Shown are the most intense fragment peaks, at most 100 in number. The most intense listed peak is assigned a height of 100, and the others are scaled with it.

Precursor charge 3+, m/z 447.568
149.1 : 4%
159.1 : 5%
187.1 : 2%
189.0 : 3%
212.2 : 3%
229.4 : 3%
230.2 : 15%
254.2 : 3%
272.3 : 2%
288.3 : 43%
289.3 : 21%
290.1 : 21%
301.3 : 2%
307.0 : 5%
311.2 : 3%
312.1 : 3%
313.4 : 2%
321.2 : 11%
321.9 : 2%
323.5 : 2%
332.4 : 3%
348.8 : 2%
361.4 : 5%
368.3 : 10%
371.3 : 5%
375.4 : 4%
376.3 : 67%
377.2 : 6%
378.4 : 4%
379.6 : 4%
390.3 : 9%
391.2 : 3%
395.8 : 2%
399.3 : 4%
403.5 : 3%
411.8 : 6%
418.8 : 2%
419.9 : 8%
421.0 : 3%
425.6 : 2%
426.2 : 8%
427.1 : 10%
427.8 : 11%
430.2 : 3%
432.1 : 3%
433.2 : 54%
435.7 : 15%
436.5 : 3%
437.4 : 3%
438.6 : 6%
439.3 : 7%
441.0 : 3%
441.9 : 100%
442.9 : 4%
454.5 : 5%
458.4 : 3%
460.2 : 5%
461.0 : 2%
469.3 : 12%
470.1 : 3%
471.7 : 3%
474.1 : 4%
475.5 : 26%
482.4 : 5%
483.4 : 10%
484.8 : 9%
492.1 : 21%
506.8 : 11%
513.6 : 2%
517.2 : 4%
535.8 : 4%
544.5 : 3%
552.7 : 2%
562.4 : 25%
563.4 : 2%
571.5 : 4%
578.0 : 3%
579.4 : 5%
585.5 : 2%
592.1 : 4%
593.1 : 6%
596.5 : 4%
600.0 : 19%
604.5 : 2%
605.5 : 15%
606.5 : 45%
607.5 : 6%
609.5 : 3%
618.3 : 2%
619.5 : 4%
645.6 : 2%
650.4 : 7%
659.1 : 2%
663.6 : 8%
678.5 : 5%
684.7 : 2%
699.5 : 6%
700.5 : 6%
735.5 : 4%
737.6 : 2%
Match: (+229.16)-DNM(+15.99)EMVK(+229.16)
Estimated confidence: 35%
Other possibilities: none of these 65%
Ion assignments: y4 2+ or b4 2+ 368.3; y1 376.3; y1 isotope 377.2; y2 475.5; b6 2+ 483.4; y3 606.5; y3 isotope 607.5

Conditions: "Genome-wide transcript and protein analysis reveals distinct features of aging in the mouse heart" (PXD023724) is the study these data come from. Sampled organism(s): Mus musculus. Cross-sectional aging study of hearts from genetically diverse Diversity Outbred mice at 6, 12 and 18 months of age, combining transcriptome and TMT proteome data to find age-related changes and genetic loci modulating them. Ten mice of mixed age and sex were labelled per TMT 10-plex batch, and each batch was fractionated. Experimental condition: strain: Diversity Outbred; material: heart; mixed in run: 10 mice of ages 6, 12 and 18 months, both sexes. The digesting enzyme was trypsin. Data were collected with CID fragmentation on Orbitrap Fusion. Fragment tolerance: 0.5 m/z.